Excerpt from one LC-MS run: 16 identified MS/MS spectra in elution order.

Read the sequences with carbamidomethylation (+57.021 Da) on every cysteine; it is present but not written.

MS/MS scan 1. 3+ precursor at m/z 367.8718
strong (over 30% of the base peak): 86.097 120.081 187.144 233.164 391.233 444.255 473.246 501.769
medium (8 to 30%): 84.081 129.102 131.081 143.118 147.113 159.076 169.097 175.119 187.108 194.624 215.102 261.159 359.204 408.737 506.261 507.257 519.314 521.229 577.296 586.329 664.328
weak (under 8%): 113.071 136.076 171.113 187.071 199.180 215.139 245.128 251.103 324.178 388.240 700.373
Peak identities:
86.097 → imm L/I
175.119 → y1
187.108 → a2
194.624 → y3++
215.102 → b2
359.204 → y6++
388.240 → y3
408.737 → y7++
444.255 → y8++
501.769 → y9++
700.373 → y6-NH3
Best candidate: VDAVTLDGRR (prob. 99%)
Another precursor seems to contribute: ASADPFK (2+, m/z 368.19): y1 147.113, b2 159.076, y3 391.233, y4 506.261, y5 577.296, y6 664.328

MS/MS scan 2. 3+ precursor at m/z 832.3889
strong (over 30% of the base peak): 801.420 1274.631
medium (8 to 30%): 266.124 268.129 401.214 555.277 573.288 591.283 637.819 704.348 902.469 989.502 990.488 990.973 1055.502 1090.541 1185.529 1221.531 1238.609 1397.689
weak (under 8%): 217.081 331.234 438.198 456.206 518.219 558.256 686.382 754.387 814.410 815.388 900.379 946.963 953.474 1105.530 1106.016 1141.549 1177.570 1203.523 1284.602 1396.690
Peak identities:
401.214 → y8++
558.256 → b7-H2O
591.283 → y6
637.819 → y13++
801.420 → y8
902.469 → y9
989.502 → y10
1090.541 → y11
1177.570 → y12
1203.523 → b13-H2O
1221.531 → b13
1274.631 → y13
Best candidate: AASSTSAQSSSQQPSTSTPIGGNTSR (prob. 90%)

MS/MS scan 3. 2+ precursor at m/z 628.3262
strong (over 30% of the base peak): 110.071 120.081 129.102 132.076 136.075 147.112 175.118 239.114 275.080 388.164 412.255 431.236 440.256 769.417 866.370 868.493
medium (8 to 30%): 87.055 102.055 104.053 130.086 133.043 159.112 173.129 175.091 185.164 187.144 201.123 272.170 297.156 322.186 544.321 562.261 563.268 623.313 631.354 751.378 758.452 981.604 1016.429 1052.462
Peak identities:
87.055 → a1
102.055 → imm E
110.071 → imm H
129.102 → y1-H2O
130.086 → y1-NH3
133.043 → imm C(cam)
147.112 → y1
275.080 → b2
388.164 → b3
769.417 → y7
868.493 → y8
Best candidate: NCLVGESHLVK (prob. 90%)

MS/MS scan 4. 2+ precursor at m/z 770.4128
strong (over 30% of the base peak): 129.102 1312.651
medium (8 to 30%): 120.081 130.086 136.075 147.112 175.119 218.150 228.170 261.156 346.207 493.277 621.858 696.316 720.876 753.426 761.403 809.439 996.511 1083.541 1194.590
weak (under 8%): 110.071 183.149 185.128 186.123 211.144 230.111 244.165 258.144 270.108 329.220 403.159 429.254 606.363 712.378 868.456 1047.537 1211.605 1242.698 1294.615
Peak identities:
120.081 → imm F
129.102 → y1-H2O
130.086 → y1-NH3
147.112 → y1
211.144 → b2-NH3
218.150 → y2
228.170 → b2
230.111 → TQ internal
329.220 → b3
346.207 → y3
493.277 → y4
606.363 → y5
720.876 → y13++
753.426 → y6
761.403 → prec-H2O++
868.456 → y7
996.511 → y9
1047.537 → b10
1083.541 → y10
1194.590 → y11-NH3
1211.605 → y11
1312.651 → y12
Best candidate: VKTQSGADFLFQAK (prob. 99%)

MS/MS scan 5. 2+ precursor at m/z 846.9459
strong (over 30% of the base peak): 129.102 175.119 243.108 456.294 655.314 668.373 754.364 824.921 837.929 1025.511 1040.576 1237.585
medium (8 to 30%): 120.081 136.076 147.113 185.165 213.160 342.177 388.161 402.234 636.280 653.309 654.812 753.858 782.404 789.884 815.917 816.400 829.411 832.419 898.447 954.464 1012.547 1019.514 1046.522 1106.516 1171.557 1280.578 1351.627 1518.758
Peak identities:
136.076 → imm Y
175.119 → y1
185.165 → a2
213.160 → b2
456.294 → b4
636.280 → y5-NH3
653.309 → y5
668.373 → b6
837.929 → prec-H2O++
954.464 → y8
1025.511 → y9
1040.576 → b10
1237.585 → y11
1518.758 → b14
Best candidate: VLSRPDASTLPSMYR (prob. 90%)

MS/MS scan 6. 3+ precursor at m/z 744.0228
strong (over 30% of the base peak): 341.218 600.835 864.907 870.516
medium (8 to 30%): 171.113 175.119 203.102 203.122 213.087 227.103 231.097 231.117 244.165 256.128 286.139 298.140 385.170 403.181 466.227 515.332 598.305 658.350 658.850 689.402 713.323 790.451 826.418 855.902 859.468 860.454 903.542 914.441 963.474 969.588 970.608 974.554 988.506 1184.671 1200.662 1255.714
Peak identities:
175.119 → y1
256.128 → b3-H2O
385.170 → b4-H2O
403.181 → b4
598.305 → y5
826.418 → y7
855.902 → y14-H2O++
864.907 → y14++
914.441 → y15++
963.474 → y8
Best candidate: ATTEVPTEYFQHLDHTGQR (prob. 90%)
Another precursor seems to contribute: MVASQVQQVQVLR (2+, m/z 743.42): b2 231.117, y4 515.332, y7 870.516, y8 969.588, y10 1184.671, y11 1255.714

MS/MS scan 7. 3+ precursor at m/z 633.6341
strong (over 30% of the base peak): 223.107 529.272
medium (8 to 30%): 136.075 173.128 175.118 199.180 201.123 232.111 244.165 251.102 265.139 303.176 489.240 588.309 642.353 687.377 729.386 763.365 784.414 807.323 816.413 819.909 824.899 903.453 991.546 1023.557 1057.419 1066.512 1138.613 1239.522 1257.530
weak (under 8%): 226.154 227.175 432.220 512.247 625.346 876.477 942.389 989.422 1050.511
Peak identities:
136.075 → imm Y
173.128 → LS-CO internal
175.118 → y1
201.123 → LS internal
223.107 → a2
251.102 → b2
265.139 → y4++
303.176 → y2
432.220 → y3
512.247 → y4-NH3
529.272 → y4
642.353 → y5
729.386 → y6
824.899 → y14++
942.389 → b8
1057.419 → b9
1239.522 → b11-H2O
1257.530 → b11
Best candidate: SYSGREFDDLSIPEQR (prob. 99%)

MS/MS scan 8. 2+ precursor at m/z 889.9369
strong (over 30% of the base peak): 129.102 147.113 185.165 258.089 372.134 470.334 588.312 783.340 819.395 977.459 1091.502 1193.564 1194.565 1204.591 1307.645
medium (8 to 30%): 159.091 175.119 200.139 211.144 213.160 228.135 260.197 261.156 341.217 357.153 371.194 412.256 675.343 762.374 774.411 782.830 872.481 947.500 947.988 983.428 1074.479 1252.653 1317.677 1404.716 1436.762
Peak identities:
159.091 → imm W
175.119 → y1
341.217 → LLN internal
357.153 → b3-H2O
588.312 → y6
675.343 → y7
762.374 → y8
819.395 → y9
977.459 → y11
1074.479 → y12-NH3
1091.502 → y12
1204.591 → y13
1317.677 → y14
1404.716 → y15
Best candidate: WSTSLLNSAGSSPASSAR (prob. 99%)

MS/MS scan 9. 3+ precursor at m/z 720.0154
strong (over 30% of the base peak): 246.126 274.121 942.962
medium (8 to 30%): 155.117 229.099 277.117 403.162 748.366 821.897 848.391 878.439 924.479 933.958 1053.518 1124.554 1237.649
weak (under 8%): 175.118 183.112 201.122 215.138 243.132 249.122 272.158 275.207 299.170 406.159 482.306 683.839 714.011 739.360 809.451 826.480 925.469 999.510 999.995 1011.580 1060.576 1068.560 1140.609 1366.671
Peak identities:
215.138 → LE-CO internal
243.132 → LE internal
246.126 → a2
249.122 → FE-CO internal
274.121 → b2
275.207 → y2
277.117 → FE internal
403.162 → b3
406.159 → FEE internal
683.839 → y11++
714.011 → prec-H2O+++
748.366 → y12++
809.451 → y6
821.897 → y13++
878.439 → y14++
924.479 → y7
933.958 → y15-H2O++
942.962 → y15++
999.510 → y16++
1053.518 → y8
1124.554 → y9
1237.649 → y10
1366.671 → y11
Best candidate: CLELFEELAEDKENYKK (prob. 99%)

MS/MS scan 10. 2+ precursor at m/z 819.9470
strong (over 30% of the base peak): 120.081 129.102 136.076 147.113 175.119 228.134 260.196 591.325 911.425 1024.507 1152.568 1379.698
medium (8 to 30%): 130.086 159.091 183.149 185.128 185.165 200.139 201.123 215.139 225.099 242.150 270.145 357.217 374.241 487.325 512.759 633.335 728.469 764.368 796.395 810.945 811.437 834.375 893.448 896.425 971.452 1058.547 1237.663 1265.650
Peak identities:
120.081 → imm F
129.102 → y1-H2O
130.086 → y1-NH3
136.076 → imm Y
147.113 → y1
200.139 → LN-CO internal
228.134 → LN internal
242.150 → IQ internal
260.196 → y2
374.241 → y3
487.325 → y4
512.759 → b8++
633.335 → b5
728.469 → y6
796.395 → b6
810.945 → prec-H2O++
811.437 → prec-NH3++
911.425 → b7
1024.507 → b8
1152.568 → b9
1237.663 → y10-NH3
1265.650 → b10
1379.698 → b11
Best candidate: RVETFYDIQLNIK (prob. 99%)

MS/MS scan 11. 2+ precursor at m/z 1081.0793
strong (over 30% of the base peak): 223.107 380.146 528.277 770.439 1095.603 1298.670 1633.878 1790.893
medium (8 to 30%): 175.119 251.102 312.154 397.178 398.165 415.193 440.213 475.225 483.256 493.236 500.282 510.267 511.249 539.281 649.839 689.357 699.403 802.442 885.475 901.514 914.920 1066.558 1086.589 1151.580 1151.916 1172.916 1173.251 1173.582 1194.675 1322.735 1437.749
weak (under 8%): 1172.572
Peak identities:
312.154 → PVD internal
398.165 → b5-NH3
415.193 → b5
440.213 → PVDGA internal
500.282 → a6
510.267 → b6-H2O
511.249 → b6-NH3
528.277 → b6
539.281 → PVDGAV internal
699.403 → y7
770.439 → y8
885.475 → y9
1066.558 → b12
1095.603 → y11
1194.675 → y12
1322.735 → y14
1437.749 → y15
1633.878 → y17
Best candidate: AAGTNIPVDGAVPLDAPDVAAVK (prob. 90%)

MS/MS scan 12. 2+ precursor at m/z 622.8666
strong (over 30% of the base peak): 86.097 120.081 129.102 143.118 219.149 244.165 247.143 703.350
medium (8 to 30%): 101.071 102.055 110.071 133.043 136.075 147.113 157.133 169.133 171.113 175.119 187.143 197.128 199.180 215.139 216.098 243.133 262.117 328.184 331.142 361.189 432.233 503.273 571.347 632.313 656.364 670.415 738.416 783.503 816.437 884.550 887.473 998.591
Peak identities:
86.097 → imm L/I
120.081 → imm F
129.102 → y1-H2O
147.113 → y1
169.133 → VP-CO internal
187.143 → TL-CO internal
197.128 → VP internal
215.139 → TL internal
216.098 → NT internal
219.149 → a2
244.165 → y2
247.143 → b2
262.117 → FN internal
361.189 → b3
571.347 → y5
670.415 → y6
783.503 → y7
884.550 → y8
998.591 → y9
Best candidate: VFNTLVDLVPK (prob. 99%)
Another precursor seems to contribute: AVCMLSNTTAIAEAWAR (3+, m/z 622.31): b2 171.113, y1 175.119, b3 331.142, y3 432.233, y4 503.273, y5 632.313, y6 703.350, y7 816.437, y8 887.473

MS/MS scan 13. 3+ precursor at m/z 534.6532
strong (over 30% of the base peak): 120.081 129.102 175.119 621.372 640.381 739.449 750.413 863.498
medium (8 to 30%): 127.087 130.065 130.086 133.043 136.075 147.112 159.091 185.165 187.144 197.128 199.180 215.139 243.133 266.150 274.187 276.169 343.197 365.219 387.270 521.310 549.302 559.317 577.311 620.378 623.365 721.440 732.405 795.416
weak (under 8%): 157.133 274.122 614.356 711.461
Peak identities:
120.081 → imm F
175.119 → y1
197.128 → VP internal
215.139 → LE-CO internal
243.133 → LE internal
266.150 → PPA internal
274.187 → y2
276.169 → b2
365.219 → VPPA internal
387.270 → y3
614.356 → y11++
621.372 → y5
640.381 → b6
721.440 → b7-H2O
732.405 → y6-H2O
739.449 → b7
750.413 → y6
863.498 → y7
Best candidate: FKVPPAVLESFLVR (prob. 99%)

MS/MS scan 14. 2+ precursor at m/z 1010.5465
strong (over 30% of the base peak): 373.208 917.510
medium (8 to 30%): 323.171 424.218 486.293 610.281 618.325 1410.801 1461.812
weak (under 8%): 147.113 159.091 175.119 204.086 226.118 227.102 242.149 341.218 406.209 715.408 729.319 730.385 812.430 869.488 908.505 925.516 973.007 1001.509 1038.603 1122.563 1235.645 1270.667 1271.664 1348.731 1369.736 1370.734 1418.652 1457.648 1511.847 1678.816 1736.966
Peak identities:
147.113 → y1
226.118 → PQ internal
227.102 → EP internal
323.171 → PPQ internal
341.218 → LNI internal
373.208 → y3
424.218 → PPQT internal
486.293 → y4
610.281 → b6
908.505 → y16-H2O++
917.510 → y16++
1410.801 → y12
1511.847 → y13
1736.966 → y15
Best candidate: GEPPQTPICTLNILLPEK (prob. 90%)

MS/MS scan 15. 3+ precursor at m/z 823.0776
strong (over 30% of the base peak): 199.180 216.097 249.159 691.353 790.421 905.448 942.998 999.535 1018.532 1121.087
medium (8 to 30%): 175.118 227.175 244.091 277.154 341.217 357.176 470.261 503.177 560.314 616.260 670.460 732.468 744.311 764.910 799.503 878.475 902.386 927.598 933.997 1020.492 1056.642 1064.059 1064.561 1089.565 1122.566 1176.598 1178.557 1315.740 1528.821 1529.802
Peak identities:
175.118 → y1
249.159 → a2
277.154 → b2
503.177 → PEEM[Oxidation] internal
560.314 → y5
616.260 → PEEM[Oxidation]I internal
691.353 → y6
790.421 → y7
905.448 → y8
1018.532 → y9
1089.565 → y10
1176.598 → y11
Best candidate: IYPEEM[Oxidation]IQTGLSAIDVMNSIAR (prob. 90%)
Another precursor seems to contribute: ILNELENIDDELEKEGIVIIR (3+, m/z 823.12): b2 227.175, b3 341.217, b4 470.261, y6 670.460, y7 799.503, y8 927.598, y9 1056.642, y13 1528.821

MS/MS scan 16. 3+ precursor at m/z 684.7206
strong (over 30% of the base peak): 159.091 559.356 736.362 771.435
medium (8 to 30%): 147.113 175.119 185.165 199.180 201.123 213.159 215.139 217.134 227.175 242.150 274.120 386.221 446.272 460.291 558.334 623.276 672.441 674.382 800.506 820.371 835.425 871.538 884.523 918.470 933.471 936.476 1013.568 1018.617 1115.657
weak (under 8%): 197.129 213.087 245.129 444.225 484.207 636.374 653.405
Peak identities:
159.091 → imm W
175.119 → y1
185.165 → LV-CO internal
197.129 → TI-H2O internal
199.180 → LL-CO internal
201.123 → LS internal
213.087 → PD internal
213.159 → LV internal
215.139 → TI internal
227.175 → LL internal
242.150 → b2
274.120 → SW internal
386.221 → y7++
460.291 → y4
559.356 → y5
636.374 → b6-NH3
653.405 → b6
674.382 → y6
771.435 → y7
884.523 → y8
1013.568 → y9
Best candidate: QLLVQALSWELPDVATIR (prob. 99%)

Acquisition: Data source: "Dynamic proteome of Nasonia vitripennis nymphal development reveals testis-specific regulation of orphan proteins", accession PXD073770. Sample organism: Nasonia vitripennis. The digestion used trypsin. Recorded on Q Exactive HF.